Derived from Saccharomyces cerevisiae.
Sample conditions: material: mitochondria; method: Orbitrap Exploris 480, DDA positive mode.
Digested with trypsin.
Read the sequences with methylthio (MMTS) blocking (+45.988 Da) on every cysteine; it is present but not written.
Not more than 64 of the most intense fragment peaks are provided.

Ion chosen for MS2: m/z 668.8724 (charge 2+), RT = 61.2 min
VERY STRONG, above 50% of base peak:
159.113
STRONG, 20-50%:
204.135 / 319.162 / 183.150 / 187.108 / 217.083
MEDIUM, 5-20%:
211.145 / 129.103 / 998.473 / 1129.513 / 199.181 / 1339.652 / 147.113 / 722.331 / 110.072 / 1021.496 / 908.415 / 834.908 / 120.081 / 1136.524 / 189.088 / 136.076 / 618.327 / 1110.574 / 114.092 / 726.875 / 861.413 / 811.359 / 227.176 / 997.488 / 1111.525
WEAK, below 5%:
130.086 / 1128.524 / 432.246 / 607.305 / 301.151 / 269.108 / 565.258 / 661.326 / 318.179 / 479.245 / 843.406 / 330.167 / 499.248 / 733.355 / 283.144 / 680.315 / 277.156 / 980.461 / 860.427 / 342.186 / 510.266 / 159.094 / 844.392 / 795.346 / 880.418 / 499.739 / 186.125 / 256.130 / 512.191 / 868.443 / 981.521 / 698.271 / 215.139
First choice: LIELDGLSVSYK
Conf.: 75%
Competing matches: anything else, probability 25%
Annotated peaks:
* 129.10 = y1-18
* 199.18 = a2
* 147.11 = y1
* 136.08 = imm. Y
* 1110.57 = y10
* 227.18 = b2
* 130.09 = y1-17
* 868.44 = y8
* 981.52 = y9